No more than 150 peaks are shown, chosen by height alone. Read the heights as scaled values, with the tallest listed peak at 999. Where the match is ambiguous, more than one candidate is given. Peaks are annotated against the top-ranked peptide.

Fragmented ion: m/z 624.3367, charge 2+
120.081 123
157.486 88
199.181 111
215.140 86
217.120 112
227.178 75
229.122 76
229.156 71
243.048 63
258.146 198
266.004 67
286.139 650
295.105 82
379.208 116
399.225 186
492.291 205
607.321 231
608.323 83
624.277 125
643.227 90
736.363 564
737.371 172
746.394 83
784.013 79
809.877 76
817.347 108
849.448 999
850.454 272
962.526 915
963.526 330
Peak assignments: 379.208 (y3); 492.291 (y4); 607.321 (y5); 736.363 (y6); 849.448 (y7); 962.526 (y8); 286.139 (b3); 399.225 (b4); 258.146 (a3); 120.081 (immonium F); 608.323 (y5 M+1); 737.371 (y6 M+1); 850.454 (y7 M+1); 963.526 (y8 M+1)
Best candidate: DGLLLEDIFGR (prob. 50%); or DGILLEDIFGR (prob. 50%)

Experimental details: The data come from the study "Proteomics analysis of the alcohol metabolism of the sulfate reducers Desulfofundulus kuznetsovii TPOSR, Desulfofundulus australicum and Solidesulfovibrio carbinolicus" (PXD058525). Recorded for this sample: organism: Desulfofundulus kuznetsovii; strain: TPOSR; material: cells; genotype: wild type; treatment: electron donor: butanol; dose: 5 mM; medium: sulfate basal medium with cobalt and vitamin B12; time: mid-exponential phase; setting: 55 °C. Protease used: trypsin. MS/MS on Orbitrap Exploris 480, fragmentation by HCD.